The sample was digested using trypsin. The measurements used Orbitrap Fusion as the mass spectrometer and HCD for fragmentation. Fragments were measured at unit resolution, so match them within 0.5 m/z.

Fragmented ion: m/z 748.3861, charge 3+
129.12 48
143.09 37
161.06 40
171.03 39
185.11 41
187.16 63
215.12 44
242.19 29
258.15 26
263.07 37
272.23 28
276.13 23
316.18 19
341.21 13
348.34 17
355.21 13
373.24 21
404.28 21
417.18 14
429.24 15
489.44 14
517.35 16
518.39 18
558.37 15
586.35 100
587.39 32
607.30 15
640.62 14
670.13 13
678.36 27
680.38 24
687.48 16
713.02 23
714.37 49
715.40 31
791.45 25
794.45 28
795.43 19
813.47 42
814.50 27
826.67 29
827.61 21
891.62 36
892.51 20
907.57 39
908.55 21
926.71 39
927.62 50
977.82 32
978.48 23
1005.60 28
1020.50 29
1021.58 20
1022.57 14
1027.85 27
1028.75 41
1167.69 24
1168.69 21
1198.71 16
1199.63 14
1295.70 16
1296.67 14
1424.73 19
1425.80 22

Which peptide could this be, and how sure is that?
{"STTTAEDIEQFLLNYLKEK": "confident"}

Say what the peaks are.
129.12 = y1-H2O, 161.06 = a2, 926.71 = y15(2+), 171.03 = b2-H2O, 907.57 = y7, 891.62 = y14(2+), 977.82 = y16(2+), 1020.50 = y8, 272.23 = b3-H2O, 794.45 = y6, 1027.85 = y17(2+), 678.36 = a7, 258.15 = y2-H2O, 791.45 = a8, 680.38 = y5, 1167.69 = y9, 276.13 = y2, 713.02 = y11(2+), 908.55 = y7 iso1, 373.24 = b4-H2O, 1168.69 = y9 iso1, 404.28 = y3, 1021.58 = y8 iso1, 1424.73 = y11, 1295.70 = y10, 517.35 = y4, 1296.67 = y10 iso1

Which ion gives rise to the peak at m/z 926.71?
m/z 926.71 is y15(2+): the last 15 residues (AEDIEQFLLNYLKEK), charge 2+.